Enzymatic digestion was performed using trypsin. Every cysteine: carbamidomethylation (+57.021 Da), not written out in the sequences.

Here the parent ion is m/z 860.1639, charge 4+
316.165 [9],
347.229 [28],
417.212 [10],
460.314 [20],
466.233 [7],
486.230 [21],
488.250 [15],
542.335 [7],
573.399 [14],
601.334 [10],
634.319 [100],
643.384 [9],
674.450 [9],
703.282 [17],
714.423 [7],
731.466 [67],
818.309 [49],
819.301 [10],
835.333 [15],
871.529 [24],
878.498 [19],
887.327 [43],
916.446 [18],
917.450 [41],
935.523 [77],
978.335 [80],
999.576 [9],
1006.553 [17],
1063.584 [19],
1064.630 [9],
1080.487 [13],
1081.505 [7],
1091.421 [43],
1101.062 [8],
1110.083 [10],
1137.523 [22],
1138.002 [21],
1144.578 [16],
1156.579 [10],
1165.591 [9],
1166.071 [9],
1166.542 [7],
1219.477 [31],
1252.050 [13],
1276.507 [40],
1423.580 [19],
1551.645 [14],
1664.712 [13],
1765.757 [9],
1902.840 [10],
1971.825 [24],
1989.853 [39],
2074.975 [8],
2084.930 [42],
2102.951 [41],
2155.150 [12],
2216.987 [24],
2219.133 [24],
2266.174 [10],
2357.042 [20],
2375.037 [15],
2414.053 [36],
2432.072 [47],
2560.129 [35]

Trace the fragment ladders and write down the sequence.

The 4+ precursor ion, m/z 860.1639, has neutral mass 3436.626 Da.

We read the y series from the C-terminus, starting from water plus a proton (19.018):
y 347.229: +328.211 = residues not identified by this step
y 460.314: +113.085 = L/I
y 573.399: +113.085 = L/I
y 674.450: +101.051 = T
y 731.466: +57.016 = G
y 878.498: +147.032 = M(+15.99)
y 935.523: +57.025 = G
y 1006.553: +71.030 = A
y 1063.584: +57.031 = G
y 2219.133: +1155.549 = residues not identified by this step
Remainder from the last y ion to MH+: 1218.50 = residues not identified by this step

b series from the N-terminal end, starting value H+ (1.007):
b 486.230: +485.223 = residues not identified by this step
b 703.282: +217.052 = possibly C(+57.02) + G (order not shown)
b 818.309: +115.027 = D
b 978.335: +160.026 = C(+57.02)
b 1091.421: +113.086 = L/I
b 1219.477: +128.056 = Q
b 1276.507: +57.030 = G
b 1423.580: +147.073 = F
b 1551.645: +128.065 = Q
b 1664.712: +113.067 = L/I
b 1765.757: +101.045 = T
b 1989.853: +224.096 = possibly H + S (order not shown)
b 2102.951: +113.098 = L/I
b 2216.987: +114.036 = a gap consistent with N, or G + G
b 2375.037: +158.050 = possibly A + S, or G + T (order not shown)
b 2432.072: +57.035 = G
b 2560.129: +128.057 = possibly Q, or A + G (order not shown)

Partial sequence: [gap 485.223][gap 217.052]DCLQGFQLT[gap 224.096]L[gap 114.036][gap 158.050]GAGM[+15.9949]GTLL[gap 328.211]. Mass does not tell L from I, so L stands for either.

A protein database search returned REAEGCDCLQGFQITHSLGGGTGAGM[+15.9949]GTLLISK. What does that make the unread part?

- REAE: calculated 485.223, observed 485.223
- GC[+57.0215]: calculated 217.052, observed 217.052
- HS: calculated 224.091, observed 224.096
- GG: calculated 114.043, observed 114.036
- GT: calculated 158.069, observed 158.050
- ISK: calculated 328.211, observed 328.211
Its calculated mass is 3436.617 Da, and the precursor gives 3436.626.

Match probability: 99%
Interpreted peaks:
  347.229 y3
  460.314 y4
  486.230 b4
  573.399 y5
  674.450 y6
  703.282 b6
  731.466 y7
  818.309 b7
  871.529 y9-CH4SO
  878.498 y8
  935.523 y9
  978.335 b8
  1006.553 y10
  1063.584 y11
  1080.487 b19^2+
  1091.421 b9
  1101.062 y23-H2O^2+
  1110.083 y23^2+
  1137.523 b21^2+
  1165.591 y24-NH3^2+
  1219.477 b10
  1252.050 b24^2+
  1276.507 b11
  1423.580 b12
  1551.645 b13
  1664.712 b14
  1765.757 b15
  1902.840 b16
  1971.825 b17-H2O
  1989.853 b17
  2084.930 b18-H2O
  2102.951 b18
  2155.150 y23-CH4SO
  2216.987 b20
  2219.133 y23
  2357.042 b22-H2O
  2375.037 b22
  2414.053 b23-H2O
  2432.072 b23
  2560.129 b25